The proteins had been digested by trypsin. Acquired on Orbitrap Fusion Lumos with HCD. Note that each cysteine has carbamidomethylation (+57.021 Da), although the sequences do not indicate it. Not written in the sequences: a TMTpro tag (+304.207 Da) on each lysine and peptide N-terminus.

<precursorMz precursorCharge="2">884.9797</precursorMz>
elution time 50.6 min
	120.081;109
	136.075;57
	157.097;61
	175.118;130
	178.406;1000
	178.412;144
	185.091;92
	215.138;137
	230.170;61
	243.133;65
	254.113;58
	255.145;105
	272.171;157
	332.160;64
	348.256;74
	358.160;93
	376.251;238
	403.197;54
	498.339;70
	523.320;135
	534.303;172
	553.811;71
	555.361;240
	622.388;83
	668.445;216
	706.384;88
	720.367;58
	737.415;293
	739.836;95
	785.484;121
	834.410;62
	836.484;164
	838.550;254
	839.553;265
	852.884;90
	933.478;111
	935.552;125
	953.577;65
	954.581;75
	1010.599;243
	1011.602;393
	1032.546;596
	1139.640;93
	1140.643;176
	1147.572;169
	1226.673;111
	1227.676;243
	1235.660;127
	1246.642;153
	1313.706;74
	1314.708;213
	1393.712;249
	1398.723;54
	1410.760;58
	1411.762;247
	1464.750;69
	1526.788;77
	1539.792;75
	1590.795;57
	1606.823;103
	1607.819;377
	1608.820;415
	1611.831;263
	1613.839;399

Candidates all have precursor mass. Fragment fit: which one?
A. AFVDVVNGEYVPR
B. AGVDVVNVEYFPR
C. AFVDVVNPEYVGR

A, i.e. AFVDVVNGEYVPR.

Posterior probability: 0.99
Peak assignments: 175.118 -> y1 | 272.171 -> y2 | 534.303 -> y4 | 720.367 -> y6 | 834.410 -> y7 | 933.478 -> y8 | 1032.546 -> y9 | 1147.572 -> y10 | 1246.642 -> y11 | 1393.712 -> y12 | 376.251 -> b1 | 523.320 -> b2 | 622.388 -> b3 | 737.415 -> b4 | 836.484 -> b5 | 935.552 -> b6 | 1235.660 -> b9 | 1398.723 -> b10 | 255.145 -> y2-NH3 | 348.256 -> a1 | 120.081 -> immonium F | 136.075 -> immonium Y